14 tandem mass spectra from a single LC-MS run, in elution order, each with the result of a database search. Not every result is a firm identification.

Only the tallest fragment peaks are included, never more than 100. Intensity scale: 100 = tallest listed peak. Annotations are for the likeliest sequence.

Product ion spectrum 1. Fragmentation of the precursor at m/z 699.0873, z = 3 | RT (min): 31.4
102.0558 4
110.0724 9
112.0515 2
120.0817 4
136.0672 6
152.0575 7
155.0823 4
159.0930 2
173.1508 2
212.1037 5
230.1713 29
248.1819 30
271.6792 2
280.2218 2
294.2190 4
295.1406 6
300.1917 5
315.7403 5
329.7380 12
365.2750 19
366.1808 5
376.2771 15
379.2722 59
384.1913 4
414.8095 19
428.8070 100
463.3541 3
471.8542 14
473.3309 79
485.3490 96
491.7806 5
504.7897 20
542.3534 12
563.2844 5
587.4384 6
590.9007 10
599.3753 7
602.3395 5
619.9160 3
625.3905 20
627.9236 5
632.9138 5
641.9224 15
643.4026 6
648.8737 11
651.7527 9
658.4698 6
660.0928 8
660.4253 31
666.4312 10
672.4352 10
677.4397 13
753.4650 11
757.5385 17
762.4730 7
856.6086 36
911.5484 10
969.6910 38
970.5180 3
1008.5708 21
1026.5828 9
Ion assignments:
int(PG) 155.0823
int(PGG) 212.1037
intact tag 230.1713
y3-H3PO4++ 271.6792
b1++ 294.2190
b2++ 329.7380
y1 376.2771
b3++ 379.2722
int(PGGTA) 384.1913
b4++ 428.8070
y2 473.3309
b5++ 485.3490
y3-H3PO4 542.3534
b8++ 590.9007
b9-NH3++ 632.9138
y4-H3PO4 643.4026
b2 658.4698
b3 757.5385
b4 856.6086
b5 969.6910
y9-H3PO4 1026.5828
Sequences that fit:
1. [TMT6plex]-K[TMT6plex]AVVLPGGTATS[Phospho]PK[TMT6plex] selected as M+2 (strong)
Elemental formula: C83[13C]12H165N19[15N]3O27P
Cleavages seen: 8 of 13

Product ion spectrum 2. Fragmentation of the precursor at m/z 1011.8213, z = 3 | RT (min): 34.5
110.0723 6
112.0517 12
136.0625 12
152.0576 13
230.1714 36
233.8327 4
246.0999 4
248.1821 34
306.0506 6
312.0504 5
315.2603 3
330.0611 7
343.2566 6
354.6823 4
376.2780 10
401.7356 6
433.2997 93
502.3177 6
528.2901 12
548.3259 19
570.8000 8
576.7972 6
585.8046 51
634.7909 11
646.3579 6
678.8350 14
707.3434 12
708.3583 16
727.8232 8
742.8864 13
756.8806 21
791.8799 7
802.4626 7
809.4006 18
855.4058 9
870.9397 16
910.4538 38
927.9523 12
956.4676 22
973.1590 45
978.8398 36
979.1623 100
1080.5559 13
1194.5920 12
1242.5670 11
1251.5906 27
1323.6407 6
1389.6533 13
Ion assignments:
intact tag 230.1714
a1 315.2603
b1 343.2566
y4++ 354.6823
y1 376.2780
b5++ 401.7356
y2 433.2997
b8-H3PO4++ 528.2901
b9-H3PO4++ 585.8046
b9++ 634.7909
b4 646.3579
b11-H3PO4++ 678.8350
b12-H3PO4++ 707.3434
y4 708.3583
b11++ 727.8232
b13-H3PO4++ 756.8806
b5 802.4626
y5 809.4006
b14++ 855.4058
b15-H3PO4++ 870.9397
y6 910.4538
b16-H3PO4++ 927.9523
b17-H3PO4++ 956.4676
parent-H3PO4+++ 978.8398
y8 1080.5559
y9 1194.5920
b22-H3PO4++ 1251.5906
y10 1323.6407
Sequences that fit:
1. [+229.1629]-LSSERPSS[+79.9663]DGEGVVENGITTC[+58.0055]NGK[+229.1629] selected as M+1 (weak)
2. [+229.1629]-LSSERPS[+79.9663]SDGEGVVENGITTC[+58.0055]NGK[+229.1629] selected as M+1 (very weak)

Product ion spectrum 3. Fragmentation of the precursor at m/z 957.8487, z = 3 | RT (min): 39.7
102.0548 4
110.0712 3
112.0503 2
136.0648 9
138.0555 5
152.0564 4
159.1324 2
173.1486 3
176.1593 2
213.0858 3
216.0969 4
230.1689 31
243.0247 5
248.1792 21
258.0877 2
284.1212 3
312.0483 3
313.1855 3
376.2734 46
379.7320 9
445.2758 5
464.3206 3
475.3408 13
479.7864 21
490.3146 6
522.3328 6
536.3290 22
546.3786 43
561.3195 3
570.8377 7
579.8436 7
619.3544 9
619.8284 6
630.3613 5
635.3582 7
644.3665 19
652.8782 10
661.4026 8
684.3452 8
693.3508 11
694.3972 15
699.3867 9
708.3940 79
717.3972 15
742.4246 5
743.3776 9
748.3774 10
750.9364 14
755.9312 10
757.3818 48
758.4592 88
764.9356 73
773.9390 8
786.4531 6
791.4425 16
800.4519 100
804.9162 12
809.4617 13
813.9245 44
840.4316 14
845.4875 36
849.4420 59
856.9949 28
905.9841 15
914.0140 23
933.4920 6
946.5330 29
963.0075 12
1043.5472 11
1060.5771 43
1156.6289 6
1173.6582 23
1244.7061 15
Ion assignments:
E immonium 102.0548
int(PD) 213.0858
int(NT) 216.0969
intact tag 230.1689
int(PDA) 284.1212
int(QLA) 313.1855
y1 376.2734
y5++ 379.7320
b4++ 445.2758
y2 475.3408
b5-H3PO4++ 479.7864
b6-H3PO4++ 536.3290
y3 546.3786
b7-H3PO4++ 579.8436
b7-H2O++ 619.8284
b8-H3PO4++ 644.3665
y4 661.4026
b8-H2O++ 684.3452
b8++ 693.3508
b9-H3PO4++ 708.3940
b9-H2O++ 748.3774
b9++ 757.3818
y5 758.4592
b10-H3PO4++ 764.9356
b11-H3PO4++ 800.4519
b10-H2O++ 804.9162
b10++ 813.9245
b11-H2O++ 840.4316
y6 845.4875
b11++ 849.4420
b12-H3PO4++ 856.9949
b12++ 905.9841
b13-H3PO4++ 914.0140
y7 946.5330
b13++ 963.0075
y8-NH3 1043.5472
y8 1060.5771
y9-NH3 1156.6289
y9 1173.6582
y10 1244.7061
Sequences that fit:
1. [TMT6plex]-TK[TMT6plex]SNS[Phospho]LSEQLAINTSPDAVK[TMT6plex] selected as M+1 (strong)
2. [TMT6plex]-T[Phospho]K[TMT6plex]SNSLSEQLAINTSPDAVK[TMT6plex] selected as M+1 (very weak)
Elemental formula: C112[13C]12H212N28[15N]3O43P
Cleavages seen: 13 of 19

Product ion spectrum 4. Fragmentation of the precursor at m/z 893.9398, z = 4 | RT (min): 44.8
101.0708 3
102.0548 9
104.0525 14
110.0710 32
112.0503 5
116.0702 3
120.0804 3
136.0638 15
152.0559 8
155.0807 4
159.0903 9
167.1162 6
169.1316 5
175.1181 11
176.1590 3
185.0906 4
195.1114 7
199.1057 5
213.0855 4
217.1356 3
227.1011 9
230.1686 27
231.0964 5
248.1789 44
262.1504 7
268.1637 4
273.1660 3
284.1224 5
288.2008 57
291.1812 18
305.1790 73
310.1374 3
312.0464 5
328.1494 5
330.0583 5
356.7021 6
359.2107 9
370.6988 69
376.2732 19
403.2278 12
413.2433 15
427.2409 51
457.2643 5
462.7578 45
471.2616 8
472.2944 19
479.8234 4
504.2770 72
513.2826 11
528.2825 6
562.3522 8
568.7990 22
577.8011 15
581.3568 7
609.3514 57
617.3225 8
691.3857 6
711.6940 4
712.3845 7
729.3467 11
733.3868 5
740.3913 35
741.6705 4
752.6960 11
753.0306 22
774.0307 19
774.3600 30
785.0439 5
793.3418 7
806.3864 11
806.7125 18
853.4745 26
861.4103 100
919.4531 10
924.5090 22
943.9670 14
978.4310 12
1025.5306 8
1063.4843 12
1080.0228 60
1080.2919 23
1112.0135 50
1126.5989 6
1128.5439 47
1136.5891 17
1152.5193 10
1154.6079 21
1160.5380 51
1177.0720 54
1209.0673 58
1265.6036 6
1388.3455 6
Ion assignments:
Q immonium 101.0708
E immonium 102.0548
M immonium 104.0525
H immonium 110.0710
int(PG) 155.0807
W immonium 159.0903
int(PP-CO) 167.1162
y1 175.1181
int(PP) 195.1114
int(EP-CO) 199.1057
int(TE-H2O) 213.0855
int(EP) 227.1011
intact tag 230.1686
int(TE) 231.0964
int(PGI) 268.1637
y2 288.2008
b3++ 305.1790
int(TEP-H2O) 310.1374
int(TEP) 328.1494
b1 359.2107
b4++ 370.6988
y3 403.2278
b5++ 427.2409
b6++ 462.7578
b2 472.2944
b7-H2O++ 504.2770
b7++ 513.2826
b8-H2O++ 568.7990
b8++ 577.8011
a3 581.3568
b3 609.3514
b9-H2O++ 617.3225
y6-CH4SO 729.3467
b4 740.3913
y17+++ 774.3600
y6 793.3418
y18+++ 806.7125
b5 853.4745
b6 924.5090
a8 1126.5989
b8-H2O 1136.5891
y17-NH3++ 1152.5193
b8 1154.6079
Sequences that fit:
1. [+229.1629]-ELHMLATEPPPGITC[+58.0055]WQDK[+229.1629]DQM[+15.9949]DDLR selected as M+1 (strong)

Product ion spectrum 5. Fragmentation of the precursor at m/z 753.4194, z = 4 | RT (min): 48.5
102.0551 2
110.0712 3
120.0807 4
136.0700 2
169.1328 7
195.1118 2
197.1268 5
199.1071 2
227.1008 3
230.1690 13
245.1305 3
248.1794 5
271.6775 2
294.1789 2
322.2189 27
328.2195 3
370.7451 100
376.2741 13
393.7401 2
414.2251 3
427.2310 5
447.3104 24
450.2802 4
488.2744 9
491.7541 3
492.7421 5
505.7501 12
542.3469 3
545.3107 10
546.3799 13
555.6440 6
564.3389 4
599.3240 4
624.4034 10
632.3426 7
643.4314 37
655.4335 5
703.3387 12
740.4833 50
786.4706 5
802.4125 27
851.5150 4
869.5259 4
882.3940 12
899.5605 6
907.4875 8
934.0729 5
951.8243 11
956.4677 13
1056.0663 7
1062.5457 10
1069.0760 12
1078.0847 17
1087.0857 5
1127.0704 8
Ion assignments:
E immonium 102.0551
int(PV-CO) 169.1328
int(PP) 195.1118
int(PV) 197.1268
int(PE-CO) 199.1071
int(PE) 227.1008
intact tag 230.1690
int(PPV) 294.1789
y4++ 322.2189
y5++ 370.7451
y1 376.2741
y2 447.3104
int(PSK[TMT6plex]) 542.3469
b3 545.3107
y3 546.3799
b4 632.3426
y4 643.4314
int(PSK[TMT6plex]I) 655.4335
y5 740.4833
b6-H3PO4 802.4125
y6-H2O 851.5150
y6 869.5259
Sequences that fit:
1. [TMT6plex]-SVESTS[Phospho]PEPSK[TMT6plex]IM[Oxidation]LVEPPVAK[TMT6plex] selected as M+2 (moderate)
2. [TMT6plex]-SVEST[Phospho]SPEPSK[TMT6plex]IM[Oxidation]LVEPPVAK[TMT6plex] selected as M+2 (very weak)
3. [TMT6plex]-SVESTSPEPS[Phospho]K[TMT6plex]IM[Oxidation]LVEPPVAK[TMT6plex] selected as M+2 (very weak)

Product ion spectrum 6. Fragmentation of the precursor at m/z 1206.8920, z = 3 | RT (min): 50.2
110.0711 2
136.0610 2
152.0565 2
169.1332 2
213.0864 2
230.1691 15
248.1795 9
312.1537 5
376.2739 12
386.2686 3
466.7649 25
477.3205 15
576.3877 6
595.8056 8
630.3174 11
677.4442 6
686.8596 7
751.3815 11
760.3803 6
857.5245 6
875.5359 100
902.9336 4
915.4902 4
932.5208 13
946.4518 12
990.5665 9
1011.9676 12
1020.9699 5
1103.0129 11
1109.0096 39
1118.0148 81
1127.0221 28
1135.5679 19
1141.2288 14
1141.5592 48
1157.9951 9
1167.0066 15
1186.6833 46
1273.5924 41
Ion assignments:
int(PD) 213.0864
intact tag 230.1691
int(DPV) 312.1537
y1 376.2739
b1 386.2686
b5++ 466.7649
y2 477.3205
y3 576.3877
b7++ 595.8056
b8-H3PO4++ 630.3174
b9-H3PO4++ 686.8596
b10-H3PO4++ 751.3815
y6-H2O 857.5245
y6 875.5359
b5-NH3 915.4902
b5 932.5208
y7 990.5665
b17-H3PO4++ 1167.0066
y9 1186.6833
Sequences that fit:
1. [TMT6plex]-RRQFDEES[Phospho]LESFS[Phospho]SMPDPVDPTTVTK[TMT6plex] selected as M+2 (weak)
2. [TMT6plex]-RRQFDEES[Phospho]LESFSS[Phospho]MPDPVDPTTVTK[TMT6plex] selected as M+2 (very weak)
3. [TMT6plex]-RRQFDEES[Phospho]LES[Phospho]FSSMPDPVDPTTVTK[TMT6plex] selected as M+2 (very weak)

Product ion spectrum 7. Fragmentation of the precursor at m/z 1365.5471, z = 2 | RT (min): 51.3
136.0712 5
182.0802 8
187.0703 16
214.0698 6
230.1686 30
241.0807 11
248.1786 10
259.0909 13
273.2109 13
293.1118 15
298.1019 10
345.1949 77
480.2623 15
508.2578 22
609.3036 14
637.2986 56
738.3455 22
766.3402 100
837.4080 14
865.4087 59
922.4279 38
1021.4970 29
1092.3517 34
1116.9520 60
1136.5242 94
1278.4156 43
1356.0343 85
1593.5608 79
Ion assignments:
intact tag 230.1686
b1 345.1949
a2 480.2623
b2 508.2578
b3 609.3036
y5 637.2986
parent-H2O++ 1356.0343
Sequences that fit:
1. [TMT6plex]-DYTYRDYGHS[Phospho]SS[Phospho]RDDYPSR selected as M+1 (very weak)
2. [TMT6plex]-DYTYRDYGHS[Phospho]S[Phospho]SRDDYPSR selected as M+1 (very weak)
3. [TMT6plex]-DYTYRDYGHSS[Phospho]S[Phospho]RDDYPSR selected as M+1 (very weak)

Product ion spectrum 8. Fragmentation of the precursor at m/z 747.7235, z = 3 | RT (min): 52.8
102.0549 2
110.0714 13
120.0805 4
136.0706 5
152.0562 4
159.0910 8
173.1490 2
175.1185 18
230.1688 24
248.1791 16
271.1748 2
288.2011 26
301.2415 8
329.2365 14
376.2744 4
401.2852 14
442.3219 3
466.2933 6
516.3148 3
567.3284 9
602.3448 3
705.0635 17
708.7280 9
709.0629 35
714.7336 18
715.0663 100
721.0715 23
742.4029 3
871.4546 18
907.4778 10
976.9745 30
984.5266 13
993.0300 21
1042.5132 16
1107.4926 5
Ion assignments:
E immonium 102.0549
H immonium 110.0714
F immonium 120.0805
y1 175.1185
intact tag 230.1688
y2-NH3 271.1748
y2 288.2011
a1 301.2415
b1 329.2365
y3 401.2852
b2 466.2933
y4 516.3148
parent-H3PO4+++ 714.7336
parent-H3PO4+++ 13C 715.0663
b4 742.4029
b5 871.4546
y13-H3PO4++ 907.4778
b12++ 976.9745
b13-H3PO4++ 984.5266
Sequences that fit:
1. [TMT6plex]-VHFEESS[Phospho]K[TMT6plex]LEDLLR selected as M+1 (weak)
2. [TMT6plex]-VHFEES[Phospho]SK[TMT6plex]LEDLLR selected as M+1 (weak)

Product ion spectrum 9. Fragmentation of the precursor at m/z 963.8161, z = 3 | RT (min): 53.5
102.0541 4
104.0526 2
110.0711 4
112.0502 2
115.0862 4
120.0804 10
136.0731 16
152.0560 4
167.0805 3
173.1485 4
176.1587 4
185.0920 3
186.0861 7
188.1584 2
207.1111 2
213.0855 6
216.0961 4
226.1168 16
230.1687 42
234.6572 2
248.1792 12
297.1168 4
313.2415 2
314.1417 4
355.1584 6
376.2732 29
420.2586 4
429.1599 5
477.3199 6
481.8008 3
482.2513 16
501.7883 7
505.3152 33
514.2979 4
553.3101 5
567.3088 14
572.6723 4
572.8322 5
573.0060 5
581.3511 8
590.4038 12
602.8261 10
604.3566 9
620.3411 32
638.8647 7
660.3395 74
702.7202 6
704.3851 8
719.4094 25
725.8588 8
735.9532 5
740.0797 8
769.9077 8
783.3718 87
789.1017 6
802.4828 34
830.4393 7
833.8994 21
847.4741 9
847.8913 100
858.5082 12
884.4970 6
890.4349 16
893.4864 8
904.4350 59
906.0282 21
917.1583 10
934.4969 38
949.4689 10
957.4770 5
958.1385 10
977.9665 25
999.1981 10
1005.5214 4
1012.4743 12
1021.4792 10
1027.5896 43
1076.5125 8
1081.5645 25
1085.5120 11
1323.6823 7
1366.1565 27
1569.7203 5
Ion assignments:
E immonium 102.0541
M immonium 104.0526
H immonium 110.0711
F immonium 120.0804
Y immonium 136.0731
int(SQ) 216.0961
intact tag 230.1687
y1 376.2732
b3++ 420.2586
b2 482.2513
b4++ 501.7883
y2 505.3152
b5++ 567.3088
b6++ 602.8261
y3 620.3411
b7++ 660.3395
y4 719.4094
b8++ 725.8588
b9++ 783.3718
y5-NH3 830.4393
b10++ 847.8913
b11++ 904.4350
y6 934.4969
parent-H2O+++ 957.4770
b12++ 977.9665
b13-H2O++ 1012.4743
b13++ 1021.4792
b14-H2O++ 1076.5125
y7 1081.5645
b14++ 1085.5120
y9 1323.6823
Sequences that fit:
1. [TMT6plex]-HDK[TMT6plex]YMADMDELFSQVDEK[TMT6plex] selected as M+1 (very strong)
Elemental formula: C118[13C]12H201N26[15N]3O40S2
Cleavages seen: 16 of 17

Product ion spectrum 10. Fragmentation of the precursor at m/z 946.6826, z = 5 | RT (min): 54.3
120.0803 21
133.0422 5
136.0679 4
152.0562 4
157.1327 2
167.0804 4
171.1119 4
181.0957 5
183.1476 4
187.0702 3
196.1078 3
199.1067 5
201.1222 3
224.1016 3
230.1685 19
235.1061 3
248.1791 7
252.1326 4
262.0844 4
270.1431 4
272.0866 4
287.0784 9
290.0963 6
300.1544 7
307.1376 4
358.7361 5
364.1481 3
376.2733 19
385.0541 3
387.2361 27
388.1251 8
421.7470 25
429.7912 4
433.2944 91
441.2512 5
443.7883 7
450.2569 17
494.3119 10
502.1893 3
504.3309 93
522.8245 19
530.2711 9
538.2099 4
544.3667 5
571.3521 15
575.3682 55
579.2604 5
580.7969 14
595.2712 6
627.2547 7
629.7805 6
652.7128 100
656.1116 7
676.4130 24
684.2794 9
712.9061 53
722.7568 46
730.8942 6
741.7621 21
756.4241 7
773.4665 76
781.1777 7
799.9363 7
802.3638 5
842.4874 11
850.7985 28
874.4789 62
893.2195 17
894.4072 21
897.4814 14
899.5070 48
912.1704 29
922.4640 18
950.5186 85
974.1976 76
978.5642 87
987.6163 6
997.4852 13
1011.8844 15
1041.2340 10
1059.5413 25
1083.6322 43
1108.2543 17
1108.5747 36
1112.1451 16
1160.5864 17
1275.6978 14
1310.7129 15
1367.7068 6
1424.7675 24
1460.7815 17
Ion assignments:
F immonium 120.0803
int(GI) 171.1119
int(PT-H2O) 181.0957
int(EG) 187.0702
int(PT) 199.1067
int(LS) 201.1222
intact tag 230.1685
int(GPP) 252.1326
int(PTA) 270.1431
int(DSS-H2O) 272.0866
int(DSS) 290.0963
int(EGI) 300.1544
b2++ 358.7361
int(DFT) 364.1481
y1 376.2733
y6++ 387.2361
y7-H3PO4++ 421.7470
y2 433.2944
b4++ 443.7883
y8-H3PO4++ 450.2569
b5++ 494.3119
y3 504.3309
b6++ 522.8245
b7++ 571.3521
y4 575.3682
int(PIGPDD) 595.2712
int(PDDAID) 627.2547
b13+++ 652.7128
y5 676.4130
b10++ 712.9061
b15+++ 722.7568
b16+++ 741.7621
b11++ 756.4241
y6 773.4665
b12++ 799.9363
y7-H3PO4 842.4874
b19+++ 850.7985
b20+++ 874.4789
y8-H3PO4 899.5070
b21+++ 912.1704
b22+++ 950.5186
b23+++ 974.1976
b13++ 978.5642
b5 987.6163
y8 997.4852
b24+++ 1011.8844
b15++ 1083.6322
b27+++ 1108.2543
b16++ 1112.1451
b19++ 1275.6978
b23++ 1460.7815
Sequences that fit:
1. [+229.1629]-K[+229.1629]EGITGPPADSSK[+229.1629]PIGPDDAIDALSSDFTC[+58.0055]GS[+79.9663]PTAAGK[+229.1629] selected as M+1 (strong)

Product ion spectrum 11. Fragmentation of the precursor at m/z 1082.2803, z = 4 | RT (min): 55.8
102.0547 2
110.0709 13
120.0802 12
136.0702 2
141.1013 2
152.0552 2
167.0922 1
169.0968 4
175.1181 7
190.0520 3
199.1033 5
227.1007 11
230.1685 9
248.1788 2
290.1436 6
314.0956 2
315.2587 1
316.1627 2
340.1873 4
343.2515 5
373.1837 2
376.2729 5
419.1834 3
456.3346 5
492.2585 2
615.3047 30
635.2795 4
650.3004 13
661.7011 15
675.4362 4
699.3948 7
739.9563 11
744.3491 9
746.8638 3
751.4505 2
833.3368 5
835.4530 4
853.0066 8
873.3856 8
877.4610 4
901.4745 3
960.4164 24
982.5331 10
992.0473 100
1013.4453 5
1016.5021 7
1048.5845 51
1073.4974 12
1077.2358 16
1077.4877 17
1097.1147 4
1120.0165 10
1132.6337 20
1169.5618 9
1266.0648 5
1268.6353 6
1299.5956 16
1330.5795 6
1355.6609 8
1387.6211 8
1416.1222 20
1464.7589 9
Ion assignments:
E immonium 102.0547
F immonium 120.0802
int(PA-CO) 141.1013
int(PA) 169.0968
y1 175.1181
int(EP) 227.1007
intact tag 230.1685
y2 290.1436
int(PAF) 316.1627
int(PAFG) 373.1837
y3 419.1834
y5 615.3047
int(PAFGFD) 635.2795
y11++ 650.3004
b10+++ 661.7011
b5++ 675.4362
b11+++ 699.3948
b6++ 739.9563
y6 744.3491
b8++ 853.0066
y7 873.3856
y8 960.4164
b10++ 992.0473
b11++ 1048.5845
y9 1073.4974
b12++ 1097.1147
b13++ 1132.6337
y11 1299.5956
b19-H3PO4++ 1464.7589
Sequences that fit:
1. [TMT6plex]-K[TMT6plex]LK[TMT6plex]YEEPEYDIPAFGFDS[Phospho]EPELSEEPVEDR selected as M+1 (very strong)
Elemental formula: C184[13C]12H294N38[15N]3O66P
Cleavages seen: 16 of 29

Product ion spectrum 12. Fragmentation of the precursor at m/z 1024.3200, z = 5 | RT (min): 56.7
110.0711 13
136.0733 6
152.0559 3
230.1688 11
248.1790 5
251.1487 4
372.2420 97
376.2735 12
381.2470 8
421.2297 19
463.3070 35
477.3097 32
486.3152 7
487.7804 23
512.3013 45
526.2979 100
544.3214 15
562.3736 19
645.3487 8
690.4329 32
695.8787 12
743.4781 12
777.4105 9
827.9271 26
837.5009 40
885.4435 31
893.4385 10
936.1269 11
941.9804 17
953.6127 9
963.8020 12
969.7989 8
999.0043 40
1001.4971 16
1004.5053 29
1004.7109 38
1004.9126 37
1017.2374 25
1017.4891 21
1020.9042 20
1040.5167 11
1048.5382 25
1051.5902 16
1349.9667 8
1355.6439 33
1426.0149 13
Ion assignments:
H immonium 110.0711
Y immonium 136.0733
intact tag 230.1688
int(LH) 251.1487
b3-H3PO4++ 372.2420
y1 376.2735
b3++ 421.2297
y2 463.3070
b5-H3PO4++ 477.3097
y6++ 487.7804
b5++ 526.2979
y7++ 544.3214
y3 562.3736
y9++ 645.3487
y4 690.4329
y10++ 695.8787
b3-H3PO4 743.4781
y11++ 777.4105
y12++ 827.9271
y5 837.5009
y13++ 885.4435
b17+++ 893.4385
b18+++ 936.1269
y14++ 941.9804
b5-H3PO4 953.6127
b19+++ 969.7989
y15++ 999.0043
b21+++ 1040.5167
y16++ 1048.5382
b5 1051.5902
y31+++ 1355.6439
Sequences that fit:
1. [TMT6plex]-SK[TMT6plex]S[Phospho]PLPPEEEAK[TMT6plex]DEEEDQTLVNLDTYTSDLHFQVSK[TMT6plex] selected as M+2 (strong)
2. [TMT6plex]-S[Phospho]K[TMT6plex]SPLPPEEEAK[TMT6plex]DEEEDQTLVNLDTYTSDLHFQVSK[TMT6plex] selected as M+2 (very weak)
Elemental formula: C210[13C]16H357N48[15N]4O79P
Cleavages seen: 20 of 35

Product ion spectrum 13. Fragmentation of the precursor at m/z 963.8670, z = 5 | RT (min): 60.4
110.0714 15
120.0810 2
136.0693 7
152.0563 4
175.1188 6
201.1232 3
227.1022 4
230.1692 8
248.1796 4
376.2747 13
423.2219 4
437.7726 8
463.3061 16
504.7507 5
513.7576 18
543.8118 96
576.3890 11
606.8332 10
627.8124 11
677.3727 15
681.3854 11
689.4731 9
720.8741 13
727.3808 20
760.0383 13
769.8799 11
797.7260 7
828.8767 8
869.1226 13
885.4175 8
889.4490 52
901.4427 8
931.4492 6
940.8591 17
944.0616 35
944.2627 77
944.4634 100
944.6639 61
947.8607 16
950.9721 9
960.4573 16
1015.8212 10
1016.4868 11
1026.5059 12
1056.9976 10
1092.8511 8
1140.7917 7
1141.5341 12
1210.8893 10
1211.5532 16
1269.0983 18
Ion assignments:
H immonium 110.0714
F immonium 120.0810
y1 175.1188
int(IS) 201.1232
int(EP) 227.1022
intact tag 230.1692
b4++ 437.7726
y8-H2O++ 504.7507
y8++ 513.7576
b6++ 543.8118
b8-H3PO4++ 606.8332
y10++ 627.8124
y5 677.3727
b16+++ 760.0383
b10++ 769.8799
b17+++ 797.7260
y14++ 828.8767
y15++ 885.4175
y7 889.4490
b20+++ 901.4427
parent-H3PO4^5 944.0616
parent-H3PO4^5 13C 944.2627
parent-H3PO4^5 13C2 944.4634
parent-H3PO4^5 13C3 944.6639
b23+++ 1015.8212
b14-H2O++ 1016.4868
y8 1026.5059
y18++ 1056.9976
y28+++ 1092.8511
y9 1141.5341
y22++ 1269.0983
Sequences that fit:
1. [TMT6plex]-TGEK[TMT6plex]PN[Deamidated]GS[Phospho]VEPERELDLPVDLDDISEADLDHPDLFQNR selected as M+1 (strong)
Elemental formula: C198[13C]8H324N51[15N]2O77P
Cleavages seen: 14 of 37

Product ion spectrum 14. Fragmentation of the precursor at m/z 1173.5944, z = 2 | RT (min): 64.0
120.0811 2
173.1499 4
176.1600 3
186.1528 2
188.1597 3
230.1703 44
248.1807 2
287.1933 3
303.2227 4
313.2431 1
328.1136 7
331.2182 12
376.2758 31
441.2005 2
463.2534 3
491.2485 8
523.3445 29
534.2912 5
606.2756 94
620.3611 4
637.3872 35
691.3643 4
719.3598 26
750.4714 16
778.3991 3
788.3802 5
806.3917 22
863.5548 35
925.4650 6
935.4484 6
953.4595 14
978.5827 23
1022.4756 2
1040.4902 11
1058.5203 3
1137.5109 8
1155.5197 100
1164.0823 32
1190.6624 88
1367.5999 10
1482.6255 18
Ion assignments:
F immonium 120.0811
intact tag 230.1703
a1 303.2227
int(DPD) 328.1136
b1 331.2182
y1 376.2758
int(PDDL) 441.2005
y2 523.3445
y3-NH3 620.3611
y3 637.3872
y4 750.4714
y5 863.5548
y6 978.5827
y8 1190.6624
Sequences that fit:
1. [+229.1629]-TC[+58.0055]DISFSDPDDLLNFK[+229.1629] (strong)

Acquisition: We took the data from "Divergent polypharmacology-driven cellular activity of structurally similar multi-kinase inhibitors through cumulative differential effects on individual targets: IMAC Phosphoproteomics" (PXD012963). Source species: Homo sapiens. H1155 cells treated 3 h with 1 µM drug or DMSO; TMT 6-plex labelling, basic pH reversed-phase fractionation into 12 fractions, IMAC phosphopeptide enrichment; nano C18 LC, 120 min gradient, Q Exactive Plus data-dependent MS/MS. Experimental condition: strain: NCI-H1155; material: cells; health: lung cancer cell line; dose: 1 µM; time: 3 h; extract: IMAC phosphopeptide enrichment; tmt channels: DMSO vehicle, foretinib, cabozantinib (duplicates each). Proteins were subjected to digestion with trypsin.